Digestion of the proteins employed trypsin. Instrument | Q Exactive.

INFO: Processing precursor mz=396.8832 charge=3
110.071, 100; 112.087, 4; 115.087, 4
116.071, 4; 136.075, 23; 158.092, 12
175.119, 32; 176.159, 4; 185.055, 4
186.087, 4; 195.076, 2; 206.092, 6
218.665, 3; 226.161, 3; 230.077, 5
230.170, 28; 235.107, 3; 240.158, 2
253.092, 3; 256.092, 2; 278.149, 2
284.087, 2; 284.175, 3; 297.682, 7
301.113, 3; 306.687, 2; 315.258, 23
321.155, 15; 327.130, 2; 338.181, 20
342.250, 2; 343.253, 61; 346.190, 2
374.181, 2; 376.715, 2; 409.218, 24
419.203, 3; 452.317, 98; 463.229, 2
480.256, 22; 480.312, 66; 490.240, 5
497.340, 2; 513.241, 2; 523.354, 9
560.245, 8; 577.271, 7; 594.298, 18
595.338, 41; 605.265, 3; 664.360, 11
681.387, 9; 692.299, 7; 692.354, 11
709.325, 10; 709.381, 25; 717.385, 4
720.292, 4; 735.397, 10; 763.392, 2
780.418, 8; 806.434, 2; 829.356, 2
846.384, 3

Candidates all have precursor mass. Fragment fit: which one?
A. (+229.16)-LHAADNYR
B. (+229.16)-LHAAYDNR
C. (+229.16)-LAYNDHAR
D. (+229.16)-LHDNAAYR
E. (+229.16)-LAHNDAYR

Select D ((+229.16)-LHDNAAYR).

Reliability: firm, 99%
Interpreted peaks: 110.071 (imm(H)); 112.087 (imm(R-NH3)); 136.075 (imm(Y)); 158.092 (y1-NH3); 175.119 (y1); 186.087 (internal-NA); 230.077 (internal-DN); 230.170 (tag ion); 235.107 (internal-AY); 253.092 (internal-HD); 301.113 (internal-DNA); 315.258 (a1); 321.155 (y2-NH3); 338.181 (y2); 343.253 (b1); 346.190 (b4-H2O^2); 409.218 (y3); 452.317 (a2); 463.229 (y4-NH3); 480.256 (y4); 480.312 (b2); 577.271 (y5-NH3); 594.298 (y5); 595.338 (b3); 681.387 (a4); 692.299 (y6-NH3); 692.354 (b4-NH3); 709.325 (y6); 709.381 (b4); 763.392 (b5-NH3); 780.418 (b5); 829.356 (y7-NH3); 846.384 (y7)